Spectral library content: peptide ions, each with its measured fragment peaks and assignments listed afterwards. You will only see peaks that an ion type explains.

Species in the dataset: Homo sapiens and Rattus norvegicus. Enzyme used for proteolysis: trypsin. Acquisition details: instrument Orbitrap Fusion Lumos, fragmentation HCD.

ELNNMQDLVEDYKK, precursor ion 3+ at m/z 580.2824
129.102	40	y1-18
136.076	26	Imm-Y
215.139	95	a2
225.123	21	b2-18
229.093	39	internal NN
243.134	18	b2
260.106	17	internal MQ
332.668	19	y5-18^2
339.165	24	b3-18
438.271	36	y3
505.266	20	y8^2
553.298	50	y4
560.782	54	y9-17^2
664.332	33	y5-18
682.341	100	y5
740.342	25	y12-17^2
748.856	50	y12^2
781.409	88	y6
894.495	45	y7
1009.521	81	y8
1137.578	46	y9
Estimated probability: 99%